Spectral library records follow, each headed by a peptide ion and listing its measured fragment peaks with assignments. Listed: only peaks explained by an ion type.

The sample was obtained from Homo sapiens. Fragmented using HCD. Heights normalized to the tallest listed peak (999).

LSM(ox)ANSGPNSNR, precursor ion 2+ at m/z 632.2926
127.088 48 int(GP-CO)
155.082 67 int(GP)
173.130 162 a2
175.120 358 y1
183.113 51 b2-H2O
191.085 157 int(M(ox)A-CO)
201.124 74 b2
202.083 48 int(NS)
219.081 188 int(M(ox)A)
235.076 195 int(SM(ox))
289.163 165 y2
306.113 121 int(SM(ox)A)
330.150 80 b3-H2O
348.158 81 b3
376.196 300 y3
419.201 48 b4
490.244 51 y4
570.267 82 y5-NH3
587.292 954 y5
627.293 76 y6-NH3
644.313 999 y6
714.324 128 y7-NH3
731.346 945 y7
827.371 46 y8-H2O
828.365 198 y8-NH3
845.389 486 y8
899.403 131 y9-NH3
916.423 544 y9
Estimated confidence: almost certain

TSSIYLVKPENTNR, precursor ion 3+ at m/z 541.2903
136.076 265 immonium Y
161.092 240 a2
171.076 76 b2-H2O
173.128 147 int(SI-CO)
175.120 33 y1
189.087 156 b2
201.123 69 int(SI)
228.170 96 int(VK)
249.160 148 int(IY-CO)
258.108 194 b3-H2O
276.118 43 b3
277.154 231 int(IY)
346.176 37 int(SIY-H2O)
364.187 146 int(SIY)
365.678 94 y6²⁺
371.193 46 b4-H2O
376.221 41 int(YLV)
421.213 28 y7-NH3²⁺
429.725 195 y7²⁺
477.273 67 int(SIYL)
479.259 83 y8²⁺
504.252 76 y4
535.802 136 y9²⁺
617.333 470 y10²⁺
633.292 48 y5
673.874 62 y11²⁺
674.377 65 y11²⁺ iso1
713.325 33 y6-NH3
717.390 212 y12²⁺
717.892 226 y12²⁺ iso1
730.347 999 y6
760.907 82 y13²⁺
858.441 310 y7
957.510 181 y8
1070.595 54 y9
1233.661 35 y10
Estimated confidence: almost certain

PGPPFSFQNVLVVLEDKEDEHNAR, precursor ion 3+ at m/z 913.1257
110.072 33 immonium H
120.081 117 immonium F
127.087 104 a2
155.082 267 b2
175.120 85 y1
252.136 80 b3
360.201 36 y3
496.256 76 b5
497.259 139 y4
499.738 123 y8²⁺
557.254 38 y9²⁺
626.300 144 y5
678.312 48 y11²⁺
712.350 38 b7-H2O
727.851 38 y12²⁺
741.329 119 y6
777.389 100 y13²⁺
833.928 33 y14²⁺
861.769 999 y22³⁺
870.370 161 y7
880.777 84 y23³⁺
940.486 30 y16²⁺
998.473 121 y8
1004.528 40 y17²⁺
1071.527 39 b10
1078.045 130 y18²⁺
1113.054 34 y19-NH3²⁺
1113.492 145 y9
1121.568 134 y19²⁺
1195.091 87 y20²⁺
1242.534 147 y10
1243.629 317 y21²⁺
1320.640 34 y23²⁺
1355.625 164 y11
1454.695 108 y12
1553.773 79 y13
1666.840 35 y14
Estimated confidence: almost certain